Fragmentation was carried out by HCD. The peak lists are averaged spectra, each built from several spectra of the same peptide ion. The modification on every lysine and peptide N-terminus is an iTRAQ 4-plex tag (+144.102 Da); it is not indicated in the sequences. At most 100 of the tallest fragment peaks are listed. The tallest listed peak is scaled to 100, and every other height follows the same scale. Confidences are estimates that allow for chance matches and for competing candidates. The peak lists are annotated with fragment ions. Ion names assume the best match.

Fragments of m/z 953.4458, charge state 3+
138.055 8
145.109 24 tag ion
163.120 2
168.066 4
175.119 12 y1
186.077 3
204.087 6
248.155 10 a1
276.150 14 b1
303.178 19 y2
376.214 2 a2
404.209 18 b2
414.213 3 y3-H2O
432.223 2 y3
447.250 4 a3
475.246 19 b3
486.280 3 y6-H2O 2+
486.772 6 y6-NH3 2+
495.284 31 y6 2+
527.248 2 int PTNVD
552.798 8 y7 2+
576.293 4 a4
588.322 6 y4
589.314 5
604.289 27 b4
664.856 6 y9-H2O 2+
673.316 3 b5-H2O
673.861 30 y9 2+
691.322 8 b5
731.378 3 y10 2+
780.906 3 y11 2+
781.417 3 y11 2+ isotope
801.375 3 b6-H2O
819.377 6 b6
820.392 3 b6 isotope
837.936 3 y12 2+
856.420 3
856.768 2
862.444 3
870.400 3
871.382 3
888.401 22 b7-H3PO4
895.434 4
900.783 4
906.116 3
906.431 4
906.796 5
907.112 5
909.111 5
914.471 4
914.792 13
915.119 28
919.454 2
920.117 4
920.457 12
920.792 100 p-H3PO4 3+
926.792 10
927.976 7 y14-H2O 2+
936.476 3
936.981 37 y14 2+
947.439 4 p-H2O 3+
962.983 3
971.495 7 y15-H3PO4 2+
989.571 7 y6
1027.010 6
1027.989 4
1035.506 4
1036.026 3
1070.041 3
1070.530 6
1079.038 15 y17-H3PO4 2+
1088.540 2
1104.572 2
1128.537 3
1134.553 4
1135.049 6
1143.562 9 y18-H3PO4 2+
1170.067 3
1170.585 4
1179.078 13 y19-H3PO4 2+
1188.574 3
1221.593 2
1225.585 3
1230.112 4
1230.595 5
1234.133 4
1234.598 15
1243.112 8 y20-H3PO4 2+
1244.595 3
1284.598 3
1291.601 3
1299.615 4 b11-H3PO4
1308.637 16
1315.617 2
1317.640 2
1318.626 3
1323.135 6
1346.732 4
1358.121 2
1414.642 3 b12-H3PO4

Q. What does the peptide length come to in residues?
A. 21 residues.

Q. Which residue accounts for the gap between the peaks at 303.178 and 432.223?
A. The gap amounts to 129.045; the matching residue is glutamate (E) at residue mass 129.043.

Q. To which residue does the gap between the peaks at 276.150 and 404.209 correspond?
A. The step is 128.059; glutamine (Q) has residue mass 128.059 and matches it.

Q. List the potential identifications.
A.
1. MQAESQS(+79.97)PTNVDLEDKEREQR [0.95]